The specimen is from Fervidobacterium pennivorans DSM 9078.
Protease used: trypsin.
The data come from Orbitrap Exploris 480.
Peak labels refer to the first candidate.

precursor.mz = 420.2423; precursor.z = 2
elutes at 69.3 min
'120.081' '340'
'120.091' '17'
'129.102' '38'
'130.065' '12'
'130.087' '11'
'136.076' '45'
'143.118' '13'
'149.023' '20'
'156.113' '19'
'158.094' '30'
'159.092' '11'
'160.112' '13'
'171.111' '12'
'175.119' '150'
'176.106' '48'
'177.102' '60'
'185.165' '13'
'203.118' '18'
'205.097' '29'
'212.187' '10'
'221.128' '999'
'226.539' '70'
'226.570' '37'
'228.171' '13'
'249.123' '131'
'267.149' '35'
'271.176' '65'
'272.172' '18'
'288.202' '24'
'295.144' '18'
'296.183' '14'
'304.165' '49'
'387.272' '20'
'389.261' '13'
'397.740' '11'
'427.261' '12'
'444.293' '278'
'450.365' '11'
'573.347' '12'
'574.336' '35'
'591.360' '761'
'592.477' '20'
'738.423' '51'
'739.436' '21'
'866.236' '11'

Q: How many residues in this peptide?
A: 7 residues long.

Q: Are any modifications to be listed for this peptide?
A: No, none to report.

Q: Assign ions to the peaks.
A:
  175.119 y(1) +R
  288.202 y(2) +L
  387.272 y(3) +V
  444.293 y(4) +G
  591.360 y(5) +F
  296.183 y(5) 2+
  738.423 y(6) +F
  249.123 b(2) +TF
  158.094 y(1)-NH3
  271.176 y(2)-NH3
  427.261 y(4)-NH3
  574.336 y(5)-NH3
  221.128 a(2)
  177.102 internal FG-CO
  205.097 internal FG
  267.149 internal FF-CO
  295.144 internal FF
  304.165 internal FGV
  120.081 immonium F

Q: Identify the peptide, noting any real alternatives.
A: TFFGVLR
Conf.: near certain

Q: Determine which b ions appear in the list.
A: b2.

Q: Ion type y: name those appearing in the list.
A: y1, y2, y3, y4, y5 and y6.

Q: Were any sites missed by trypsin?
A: No.

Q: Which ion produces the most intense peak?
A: The signal at m/z 221.128 is annotated a(2): the first 2 residues (TF), charge 1+, minus CO.